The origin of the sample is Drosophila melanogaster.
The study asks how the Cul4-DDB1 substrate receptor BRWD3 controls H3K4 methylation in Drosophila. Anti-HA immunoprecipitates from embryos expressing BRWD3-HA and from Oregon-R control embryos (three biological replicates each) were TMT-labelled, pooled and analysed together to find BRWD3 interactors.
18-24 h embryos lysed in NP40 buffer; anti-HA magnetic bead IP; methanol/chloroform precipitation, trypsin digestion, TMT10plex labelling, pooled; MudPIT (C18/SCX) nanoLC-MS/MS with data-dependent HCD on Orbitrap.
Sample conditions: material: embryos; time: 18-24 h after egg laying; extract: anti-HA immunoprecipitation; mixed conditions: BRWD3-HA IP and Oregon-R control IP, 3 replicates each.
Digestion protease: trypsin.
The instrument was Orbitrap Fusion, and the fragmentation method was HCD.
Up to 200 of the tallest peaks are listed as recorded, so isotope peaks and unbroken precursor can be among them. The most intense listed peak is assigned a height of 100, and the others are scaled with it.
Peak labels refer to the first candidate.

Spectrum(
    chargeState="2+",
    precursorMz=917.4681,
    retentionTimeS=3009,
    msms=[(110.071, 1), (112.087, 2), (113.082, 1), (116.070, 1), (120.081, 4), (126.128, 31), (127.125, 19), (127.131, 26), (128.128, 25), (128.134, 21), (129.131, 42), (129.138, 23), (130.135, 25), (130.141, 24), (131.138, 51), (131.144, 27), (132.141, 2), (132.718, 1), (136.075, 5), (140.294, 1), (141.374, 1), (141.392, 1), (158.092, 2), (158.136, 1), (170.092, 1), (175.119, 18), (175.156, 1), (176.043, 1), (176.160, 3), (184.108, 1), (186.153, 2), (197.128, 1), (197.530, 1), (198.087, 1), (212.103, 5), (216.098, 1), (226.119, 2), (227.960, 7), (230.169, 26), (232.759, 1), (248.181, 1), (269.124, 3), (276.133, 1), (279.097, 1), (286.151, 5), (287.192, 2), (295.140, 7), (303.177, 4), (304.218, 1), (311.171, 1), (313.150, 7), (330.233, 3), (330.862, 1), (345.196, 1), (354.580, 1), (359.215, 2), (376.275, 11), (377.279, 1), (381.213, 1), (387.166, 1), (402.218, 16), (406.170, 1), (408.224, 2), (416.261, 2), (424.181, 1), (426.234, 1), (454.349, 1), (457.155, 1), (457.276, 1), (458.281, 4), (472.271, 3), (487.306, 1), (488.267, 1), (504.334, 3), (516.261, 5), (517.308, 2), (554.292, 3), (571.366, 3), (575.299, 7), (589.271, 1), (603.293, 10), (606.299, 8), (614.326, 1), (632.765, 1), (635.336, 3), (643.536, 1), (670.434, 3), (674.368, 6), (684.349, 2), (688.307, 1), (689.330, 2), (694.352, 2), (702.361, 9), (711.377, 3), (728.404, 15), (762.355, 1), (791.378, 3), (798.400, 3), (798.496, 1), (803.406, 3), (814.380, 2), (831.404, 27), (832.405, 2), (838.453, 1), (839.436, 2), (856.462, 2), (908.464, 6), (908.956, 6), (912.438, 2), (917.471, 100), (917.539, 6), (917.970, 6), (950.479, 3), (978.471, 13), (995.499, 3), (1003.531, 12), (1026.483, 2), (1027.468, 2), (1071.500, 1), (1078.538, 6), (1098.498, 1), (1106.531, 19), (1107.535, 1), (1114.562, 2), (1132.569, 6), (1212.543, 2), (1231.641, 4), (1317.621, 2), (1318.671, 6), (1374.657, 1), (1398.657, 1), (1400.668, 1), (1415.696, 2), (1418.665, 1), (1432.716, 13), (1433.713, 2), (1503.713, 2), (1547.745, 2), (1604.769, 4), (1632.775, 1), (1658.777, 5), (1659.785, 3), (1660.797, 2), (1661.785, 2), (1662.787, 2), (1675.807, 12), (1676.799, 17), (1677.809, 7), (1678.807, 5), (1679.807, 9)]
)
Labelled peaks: y1 +R = 175.119, y2 +Q = 303.177, y3 +I = 416.261, y4 +T = 517.308, y6 +PN = 728.404, y7 +Q = 856.462, y8 +F = 1003.531, y9 +E = 1132.569, y10 +V = 1231.641, y11 +S = 1318.671, y12 +N = 1432.716, y13 +D = 1547.745, b1 +[TMT6plex]-G = 287.192, b2 +D = 402.218, b3 +N = 516.261, b4 +S = 603.293, b5 +V = 702.361, b6 +E = 831.404, b7 +F = 978.471, b8 +Q = 1106.531, b10 +PN = 1317.621, b11 +T = 1418.665, y1-NH3 = 158.092, y2-NH3 = 286.151, y5-NH3 = 614.326, y6-NH3 = 711.377, y7-H2O = 838.453, y7-NH3 = 839.436, y9-H2O = 1114.562, y12-NH3 = 1415.696, b5-H2O = 684.349, b6-NH3 = 814.380, b11-H2O = 1400.668, a3 = 488.267, a4 = 575.299, a5 = 674.368, a6 = 803.406, a7 = 950.479, a8 = 1078.538, parent-H2O²⁺ = 908.464, parent²⁺ = 917.471, internal PN-CO = 184.108, internal NT-H2O = 198.087, internal PN = 212.103, internal NT = 216.098, internal QP = 226.119, internal FQ = 276.133, internal PNT-H2O = 295.140, internal PNT = 313.150, internal PNTI = 426.234, internal PNTIQ = 554.292, immonium R-NH3 = 112.087, immonium F = 120.081, tag ion = 230.169, reporter = 126.128, reporter = 127.125, reporter = 127.131, reporter = 128.128, reporter = 128.134, reporter = 129.131, reporter = 129.138, reporter = 130.135, reporter = 130.141, reporter = 131.138, reporter = 131.144, reporter 13C = 132.141, b6 13C = 832.405, parent²⁺ 13C = 917.970, b8 13C = 1107.535, y12 13C = 1433.713
Peptide candidates:
1. [TMT6plex]-GDNSVEFQPNTIQR: confident, 99%
Mods: a TMT 6/10/11-plex tag on the N-terminus | Share of listed intensity explained: 77% | Bond coverage: 12 of 13 | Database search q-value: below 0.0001 | Protein match: Tripeptidyl-peptidase 2 (TppII, Q9V6K1) | Taxon: Drosophila melanogaster | Neutral mass: 1832.922 Da | Order not fixed by the main ion series: P9-N10